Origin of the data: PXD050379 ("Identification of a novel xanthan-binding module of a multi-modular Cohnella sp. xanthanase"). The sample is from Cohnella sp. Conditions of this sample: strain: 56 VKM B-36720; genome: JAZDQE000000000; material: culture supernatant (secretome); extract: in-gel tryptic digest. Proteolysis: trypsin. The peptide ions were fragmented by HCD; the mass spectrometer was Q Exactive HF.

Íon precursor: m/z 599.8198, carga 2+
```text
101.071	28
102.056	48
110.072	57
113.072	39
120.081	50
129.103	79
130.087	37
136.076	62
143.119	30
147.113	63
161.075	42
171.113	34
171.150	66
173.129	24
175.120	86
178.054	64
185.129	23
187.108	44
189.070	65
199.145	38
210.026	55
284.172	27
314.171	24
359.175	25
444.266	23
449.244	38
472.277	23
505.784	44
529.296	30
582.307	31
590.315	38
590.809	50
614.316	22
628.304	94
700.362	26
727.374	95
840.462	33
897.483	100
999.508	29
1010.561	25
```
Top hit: GMLGLVSEQHK (high, 99%)
Modifications: none
Formula: C51H87N15O16S
Error: +6.2 ppm
Share of listed intensity explained: 58%
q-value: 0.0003
Matched peaks: y8 (897.483); y6 (727.374); y5 (628.304); y1-H2O (129.103); b2 (189.070); y1 (147.113); immonium H (110.072); precursor-H2O++ (590.809); immonium E (102.056); y9++ (505.784); internal VS (187.108); a2 (161.075); y8++ (449.244); y1-NH3 (130.087); internal LG (171.113); y7 (840.462); internal LG-CO (143.119); immonium Q (101.071); y2 (284.172); y9 (1010.561); b4 (359.175)